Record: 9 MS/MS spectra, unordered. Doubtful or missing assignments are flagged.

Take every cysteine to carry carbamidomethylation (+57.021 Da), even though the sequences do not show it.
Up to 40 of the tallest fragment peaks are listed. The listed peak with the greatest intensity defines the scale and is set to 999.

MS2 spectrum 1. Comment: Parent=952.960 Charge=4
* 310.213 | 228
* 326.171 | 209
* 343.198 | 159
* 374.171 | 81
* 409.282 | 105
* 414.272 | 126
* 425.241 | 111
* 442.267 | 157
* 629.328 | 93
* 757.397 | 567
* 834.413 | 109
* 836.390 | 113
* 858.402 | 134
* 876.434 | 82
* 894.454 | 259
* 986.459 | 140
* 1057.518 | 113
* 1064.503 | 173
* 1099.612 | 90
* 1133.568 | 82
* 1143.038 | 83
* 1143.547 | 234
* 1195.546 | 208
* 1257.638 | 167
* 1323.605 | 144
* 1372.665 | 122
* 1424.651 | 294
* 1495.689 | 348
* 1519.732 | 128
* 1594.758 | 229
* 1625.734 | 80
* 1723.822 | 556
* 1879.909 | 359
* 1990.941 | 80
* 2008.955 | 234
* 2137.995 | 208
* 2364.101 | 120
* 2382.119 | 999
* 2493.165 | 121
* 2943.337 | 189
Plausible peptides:
* TALGVPEVVGFNDQPFEEGVGFFDLSYHPENNKR (90%)
Explained peaks:
757.40: y6
894.45: y7
1057.52: y8
1257.64: y10
629.33: y10²⁺
1372.67: y11
1519.73: y12
1723.82: y14
1879.91: y16
2008.96: y17
2138.00: y18
1143.04: y19²⁺
2382.12: y20
2943.34: y25
343.20: b4
442.27: b5
1990.94: y17-H2O
2364.10: y20-H2O
2493.17: y21-NH3
414.27: a5
326.17: internal VPE
374.17: internal PFE
425.24: internal VPEV

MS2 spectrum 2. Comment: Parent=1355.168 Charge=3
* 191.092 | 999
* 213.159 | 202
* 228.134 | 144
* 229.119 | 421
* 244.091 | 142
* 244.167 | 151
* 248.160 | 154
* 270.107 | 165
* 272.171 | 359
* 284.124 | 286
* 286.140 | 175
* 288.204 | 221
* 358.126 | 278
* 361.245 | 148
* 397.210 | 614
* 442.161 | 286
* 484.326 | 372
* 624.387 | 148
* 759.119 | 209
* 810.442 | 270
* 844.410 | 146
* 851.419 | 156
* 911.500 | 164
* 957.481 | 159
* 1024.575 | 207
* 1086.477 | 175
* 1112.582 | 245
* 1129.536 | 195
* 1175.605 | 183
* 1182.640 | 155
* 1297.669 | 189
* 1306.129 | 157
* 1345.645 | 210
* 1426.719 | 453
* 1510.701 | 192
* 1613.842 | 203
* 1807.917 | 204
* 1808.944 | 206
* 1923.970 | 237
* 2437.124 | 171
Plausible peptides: unassigned

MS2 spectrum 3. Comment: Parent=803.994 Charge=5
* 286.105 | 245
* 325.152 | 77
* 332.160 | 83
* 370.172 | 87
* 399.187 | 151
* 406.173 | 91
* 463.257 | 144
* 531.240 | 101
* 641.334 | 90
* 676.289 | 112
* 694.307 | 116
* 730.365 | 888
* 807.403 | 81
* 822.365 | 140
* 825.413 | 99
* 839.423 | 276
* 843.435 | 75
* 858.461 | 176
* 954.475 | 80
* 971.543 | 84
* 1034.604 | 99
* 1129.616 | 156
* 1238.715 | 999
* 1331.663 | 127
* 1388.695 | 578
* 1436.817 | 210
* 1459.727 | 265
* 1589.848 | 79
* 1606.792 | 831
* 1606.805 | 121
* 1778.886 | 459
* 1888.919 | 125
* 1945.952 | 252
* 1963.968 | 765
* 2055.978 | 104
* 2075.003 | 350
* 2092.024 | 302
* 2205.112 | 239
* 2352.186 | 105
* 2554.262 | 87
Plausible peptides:
* DTSINYQPTGSGAGITTFLQGQTAFAGSDSALKPEEVEK (90%)
Explained peaks:
730.37: y6
858.46: y7
971.54: y8
1129.62: y10
1331.66: y12
1388.70: y13
1459.73: y14
1606.79: y15
839.42: y16²⁺
1778.89: y17
1963.97: y19
2092.02: y20
2205.11: y21
2352.19: y22
2554.26: y24
531.24: b5
694.31: b6
822.37: b7
1888.92: y18-H2O
1945.95: y19-H2O
2075.00: y20-NH3
286.11: b3-H2O
399.19: b4-H2O
676.29: b6-H2O
406.17: internal NYQ
463.26: internal ITTF

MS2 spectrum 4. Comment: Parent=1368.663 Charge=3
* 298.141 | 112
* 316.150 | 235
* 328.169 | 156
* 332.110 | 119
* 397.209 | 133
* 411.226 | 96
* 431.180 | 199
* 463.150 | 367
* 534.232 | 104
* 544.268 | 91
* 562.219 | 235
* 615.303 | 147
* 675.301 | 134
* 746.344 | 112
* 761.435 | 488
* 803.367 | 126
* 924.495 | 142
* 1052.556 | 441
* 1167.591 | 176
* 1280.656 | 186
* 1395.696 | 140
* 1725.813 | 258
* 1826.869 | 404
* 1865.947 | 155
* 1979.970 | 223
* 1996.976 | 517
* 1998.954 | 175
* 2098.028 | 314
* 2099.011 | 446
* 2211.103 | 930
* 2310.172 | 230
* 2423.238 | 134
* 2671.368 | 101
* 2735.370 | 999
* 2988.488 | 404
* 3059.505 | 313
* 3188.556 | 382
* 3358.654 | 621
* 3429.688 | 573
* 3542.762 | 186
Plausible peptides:
* MDTDVLAGLEAGMETFLVLTGLTSQDDIDQYPYRPTK (99%)
Explained peaks:
761.44: y6
924.50: y7
1052.56: y8
1167.59: y9
1280.66: y10
1395.70: y11
1725.81: y14
1826.87: y15
1996.98: y17
2098.03: y18
2211.10: y19
2310.17: y20
2423.24: y21
2671.37: y23
2988.49: y26
3059.51: y27
3188.56: y28
3358.65: y30
3429.69: y31
3542.76: y32
463.15: b4
562.22: b5
675.30: b6
746.34: b7
803.37: b8
1979.97: y17-NH3
534.23: a5
298.14: internal TDV-H2O
316.15: internal TDV
332.11: internal DTD
431.18: internal DTDV
2099.01: y18 13C

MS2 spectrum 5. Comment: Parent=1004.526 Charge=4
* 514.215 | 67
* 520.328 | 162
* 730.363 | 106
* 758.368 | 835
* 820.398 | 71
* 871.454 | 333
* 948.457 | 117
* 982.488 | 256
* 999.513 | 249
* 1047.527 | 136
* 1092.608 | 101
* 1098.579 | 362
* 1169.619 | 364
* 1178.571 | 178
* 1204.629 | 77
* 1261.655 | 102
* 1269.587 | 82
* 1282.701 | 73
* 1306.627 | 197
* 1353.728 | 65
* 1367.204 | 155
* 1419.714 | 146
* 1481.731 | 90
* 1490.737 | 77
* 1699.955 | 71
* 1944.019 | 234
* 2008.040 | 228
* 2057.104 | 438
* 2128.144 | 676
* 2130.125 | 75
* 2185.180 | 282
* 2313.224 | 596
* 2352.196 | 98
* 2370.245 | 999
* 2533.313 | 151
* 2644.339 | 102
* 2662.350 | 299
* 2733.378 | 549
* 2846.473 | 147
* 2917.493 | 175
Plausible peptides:
* VAVLHPEALAATGEALREDLAGQGYEAIAVQLPNAEEAK (90%)
Explained peaks:
758.37: y7
871.45: y8
999.51: y9
1098.58: y10
1169.62: y11
1282.70: y12
1353.73: y13
520.33: b5
1699.96: b17
1944.02: b19
2057.10: b20
2128.14: b21
2185.18: b22
2313.22: b23
2370.25: b24
2533.31: b25
2662.35: b26
2733.38: b27
1367.20: b27²⁺
2846.47: b28
2917.49: b29
982.49: y9-NH3
2644.34: b26-H2O
2008.04: prec²⁺

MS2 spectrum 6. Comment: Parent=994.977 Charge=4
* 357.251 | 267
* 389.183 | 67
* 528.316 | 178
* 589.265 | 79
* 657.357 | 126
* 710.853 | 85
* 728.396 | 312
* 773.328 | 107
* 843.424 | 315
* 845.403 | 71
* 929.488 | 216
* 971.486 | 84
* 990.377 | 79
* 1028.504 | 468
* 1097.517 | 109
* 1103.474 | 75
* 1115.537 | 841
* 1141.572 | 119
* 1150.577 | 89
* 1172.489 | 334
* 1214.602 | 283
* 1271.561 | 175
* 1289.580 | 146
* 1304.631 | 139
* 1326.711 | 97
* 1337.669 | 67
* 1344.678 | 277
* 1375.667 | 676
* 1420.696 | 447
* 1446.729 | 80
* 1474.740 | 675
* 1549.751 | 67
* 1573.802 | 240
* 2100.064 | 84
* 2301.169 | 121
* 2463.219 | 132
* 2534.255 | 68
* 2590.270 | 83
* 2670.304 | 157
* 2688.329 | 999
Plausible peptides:
* VLDDSNEGCLSVPGAYAELARPDYAVVSGQDAEGNPIK (90%)
Explained peaks:
357.25: y3
528.32: y5
657.36: y6
728.40: y7
843.42: y8
971.49: y9
1028.50: y10
1115.54: y11
1214.60: y12
2100.06: y20
1150.58: y22²⁺
2463.22: y23
2534.26: y24
2688.33: y26
1344.68: y26²⁺
773.33: b7
990.38: b9
1103.47: b10
1289.58: b12
1097.52: y11-H2O
1141.57: y22-H2O²⁺
2670.30: y26-H2O
1172.49: b11-H2O
1271.56: b12-H2O
389.18: internal PGAY
589.27: internal PGAYAE

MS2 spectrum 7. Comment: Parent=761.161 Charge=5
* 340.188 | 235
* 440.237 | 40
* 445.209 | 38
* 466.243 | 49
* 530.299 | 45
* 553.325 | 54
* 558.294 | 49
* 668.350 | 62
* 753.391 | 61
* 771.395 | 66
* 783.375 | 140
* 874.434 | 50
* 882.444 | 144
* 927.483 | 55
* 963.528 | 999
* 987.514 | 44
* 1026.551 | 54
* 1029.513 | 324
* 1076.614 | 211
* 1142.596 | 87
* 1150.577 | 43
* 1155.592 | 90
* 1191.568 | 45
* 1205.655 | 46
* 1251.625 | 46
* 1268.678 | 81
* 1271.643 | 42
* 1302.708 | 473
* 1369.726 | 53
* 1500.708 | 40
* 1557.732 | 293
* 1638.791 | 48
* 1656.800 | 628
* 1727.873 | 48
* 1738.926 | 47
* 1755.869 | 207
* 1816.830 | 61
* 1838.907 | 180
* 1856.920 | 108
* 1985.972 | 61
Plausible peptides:
* GLGTHPGGIHVELTGDDVTECVGGGDEIFVDDLHQR (99%)
Explained peaks:
440.24: y3
553.33: y4
668.35: y5
783.38: y6
882.44: y7
1029.51: y8
1142.60: y9
1271.64: y10
1500.71: y13
1557.73: y14
1816.83: y16
466.24: b5
927.48: b10
1026.55: b11
1155.59: b12
1268.68: b13
1369.73: b14
771.40: b16²⁺
1656.80: b17
1755.87: b18
1856.92: b19
1985.97: b20
1638.79: b17-H2O
1838.91: b19-H2O
1727.87: a18

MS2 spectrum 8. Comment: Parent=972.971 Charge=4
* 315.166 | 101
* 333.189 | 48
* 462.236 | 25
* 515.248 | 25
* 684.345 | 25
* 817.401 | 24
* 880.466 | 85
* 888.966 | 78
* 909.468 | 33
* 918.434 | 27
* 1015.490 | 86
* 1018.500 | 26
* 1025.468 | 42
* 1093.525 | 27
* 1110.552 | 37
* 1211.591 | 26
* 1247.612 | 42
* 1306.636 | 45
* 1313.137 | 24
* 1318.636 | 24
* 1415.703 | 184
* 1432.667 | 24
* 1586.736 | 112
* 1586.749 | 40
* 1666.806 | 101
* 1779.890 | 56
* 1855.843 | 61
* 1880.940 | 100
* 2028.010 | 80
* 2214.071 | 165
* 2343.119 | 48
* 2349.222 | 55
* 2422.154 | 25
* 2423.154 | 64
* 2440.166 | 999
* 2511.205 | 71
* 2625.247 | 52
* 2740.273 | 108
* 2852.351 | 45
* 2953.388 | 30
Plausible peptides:
* NSLFQTMLTLDNAPEGEFTLGGHPAHTEPVHVDASR (99%)
Explained peaks:
333.19: y3
684.35: y6
880.47: y8
1110.55: y10
1247.61: y11
1415.70: y13
1666.81: y16
1779.89: y17
1880.94: y18
2028.01: y19
2214.07: y21
2343.12: y22
2440.17: y23
2511.21: y24
2625.25: y25
1313.14: y25²⁺
2740.27: y26
315.17: b3
462.24: b4
1093.53: y10-NH3
2422.15: y23-H2O
2423.15: y23-NH3
1211.59: y23-H2O²⁺
918.43: b8-NH3
1018.50: b9-H2O
1432.67: b13-NH3

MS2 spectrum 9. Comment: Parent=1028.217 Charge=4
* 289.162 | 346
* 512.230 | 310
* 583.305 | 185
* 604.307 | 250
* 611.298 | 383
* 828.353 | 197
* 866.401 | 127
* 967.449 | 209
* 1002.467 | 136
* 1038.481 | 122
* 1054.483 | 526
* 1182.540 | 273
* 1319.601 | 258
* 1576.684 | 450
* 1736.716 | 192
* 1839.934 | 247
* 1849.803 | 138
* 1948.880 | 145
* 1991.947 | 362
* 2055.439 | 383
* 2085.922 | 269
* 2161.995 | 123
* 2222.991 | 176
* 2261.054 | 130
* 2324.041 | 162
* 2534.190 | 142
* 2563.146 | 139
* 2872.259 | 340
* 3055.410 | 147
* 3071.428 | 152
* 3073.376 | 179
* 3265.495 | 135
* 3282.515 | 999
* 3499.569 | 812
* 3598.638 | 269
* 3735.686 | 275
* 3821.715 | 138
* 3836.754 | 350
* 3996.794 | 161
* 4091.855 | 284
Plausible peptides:
* ICTHVGCPISLYEQQTHHVLCPCHQSTFDLSDGGR (99%)
Explained peaks:
289.16: y3
604.31: y6
866.40: y8
967.45: y9
1054.48: y10
1182.54: y11
1319.60: y12
1576.68: y14
1736.72: y15
1849.80: y16
1948.88: y17
2085.92: y18
2222.99: y19
2324.04: y20
2872.26: y24
3282.52: y28
3499.57: y30
3598.64: y31
3735.69: y32
3836.75: y33
3996.79: y34
512.23: b4
611.30: b5
828.35: b7
1038.48: b9
2162.00: b18
2261.05: b19
2534.19: b21
3821.72: b32
2563.15: y22-NH3
3265.50: y28-NH3
583.31: a5
2055.44: prec²⁺

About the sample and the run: Sample source (organism): Streptomyces rimosus subsp. rimosus. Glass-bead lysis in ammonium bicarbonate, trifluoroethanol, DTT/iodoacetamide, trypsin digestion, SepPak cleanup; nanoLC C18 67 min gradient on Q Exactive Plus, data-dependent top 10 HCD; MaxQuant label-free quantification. Enzymatic digestion was performed using trypsin. Fragment peaks have been charge-reduced to 1+ wherever their charge could be determined.